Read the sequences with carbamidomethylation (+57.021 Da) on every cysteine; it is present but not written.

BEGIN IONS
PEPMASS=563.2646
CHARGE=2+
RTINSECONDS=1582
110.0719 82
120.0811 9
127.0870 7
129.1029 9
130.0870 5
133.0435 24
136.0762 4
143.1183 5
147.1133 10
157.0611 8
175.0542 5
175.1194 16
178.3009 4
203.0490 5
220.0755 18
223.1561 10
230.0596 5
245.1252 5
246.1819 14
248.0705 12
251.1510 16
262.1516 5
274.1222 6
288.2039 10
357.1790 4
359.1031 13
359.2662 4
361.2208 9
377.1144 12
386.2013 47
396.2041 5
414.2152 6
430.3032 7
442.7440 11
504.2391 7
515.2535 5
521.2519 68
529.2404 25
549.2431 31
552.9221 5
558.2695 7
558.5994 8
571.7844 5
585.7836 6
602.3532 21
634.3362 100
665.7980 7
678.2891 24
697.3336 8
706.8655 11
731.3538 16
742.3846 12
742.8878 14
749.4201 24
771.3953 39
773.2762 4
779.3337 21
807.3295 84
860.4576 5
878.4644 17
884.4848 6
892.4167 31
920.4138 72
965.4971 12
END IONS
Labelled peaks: 749.4201: y7; 133.0435: a1; 602.3532: y6; 220.0755: a2; 878.4644: y8; 246.1819: y2; 359.1031: b3-H2O; 248.0705: b2; 965.4971: y9; 377.1144: b3; 147.1133: y1; 129.1029: y1-H2O; 120.0811: F immonium; 430.3032: y4; 230.0596: b2-H2O; 860.4576: y8-H2O; 130.0870: y1-NH3; 359.2662: y3
Peptide call: CSEFGDAIVK, secure
Error: -2.3 ppm | Intensity explained: 20% | Bond coverage: 8 of 9 | Measured neutral mass: 1124.515 Da

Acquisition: Digestion: trypsin. Mass spectrometer: Orbitrap Fusion Lumos. Fragmentation method: HCD.